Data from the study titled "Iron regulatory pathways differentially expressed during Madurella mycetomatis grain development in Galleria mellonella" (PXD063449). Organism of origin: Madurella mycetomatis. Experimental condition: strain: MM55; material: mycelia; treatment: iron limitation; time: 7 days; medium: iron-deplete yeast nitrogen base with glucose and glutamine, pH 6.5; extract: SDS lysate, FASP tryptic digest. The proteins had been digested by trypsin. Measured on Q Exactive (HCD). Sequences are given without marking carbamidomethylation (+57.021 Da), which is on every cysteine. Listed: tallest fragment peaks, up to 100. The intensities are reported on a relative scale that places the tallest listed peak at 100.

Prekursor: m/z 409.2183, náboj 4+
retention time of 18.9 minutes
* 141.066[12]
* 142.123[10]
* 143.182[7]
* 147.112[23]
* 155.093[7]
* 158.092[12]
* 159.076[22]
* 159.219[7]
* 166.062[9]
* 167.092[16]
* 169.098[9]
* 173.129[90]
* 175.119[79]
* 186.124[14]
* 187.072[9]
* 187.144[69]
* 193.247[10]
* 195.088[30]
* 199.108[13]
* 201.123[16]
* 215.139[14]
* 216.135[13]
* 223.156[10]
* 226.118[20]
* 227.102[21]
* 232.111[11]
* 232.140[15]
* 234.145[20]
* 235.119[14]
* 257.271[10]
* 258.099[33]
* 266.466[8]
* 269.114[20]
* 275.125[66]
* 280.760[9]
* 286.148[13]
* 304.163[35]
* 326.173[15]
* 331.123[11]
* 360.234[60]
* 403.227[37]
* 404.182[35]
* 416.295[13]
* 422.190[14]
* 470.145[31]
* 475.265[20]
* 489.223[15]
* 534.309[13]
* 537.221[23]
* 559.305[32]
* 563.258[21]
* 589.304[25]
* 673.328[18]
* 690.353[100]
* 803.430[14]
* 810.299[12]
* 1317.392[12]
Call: GTGKGESITITNDKGR
Confidence in the match: secure
Elemental formula: C66H116N22O26; Theoretical neutral mass: 1632.8431 Da; Error: +0.6 ppm; Share of listed intensity explained: 31%; Cleavages seen: 8 of 15; Observed mass: 1632.844 Da
Assignments:
ion	m/z
y1	175.119
y2	232.140
y3	360.234
y4	475.265
y5	589.304
y6	690.353
y7	803.430
b2	159.076
y1-NH3	158.092
y5-H2O 2+	286.148
y6-NH3	673.328
b2-H2O	141.066
internal-TND	331.123
Another precursor seems to contribute: HHFDECVER (3+), giving b2 275.125, y2 304.163, y3 403.227, b3 422.190, b4 537.221, y4 563.258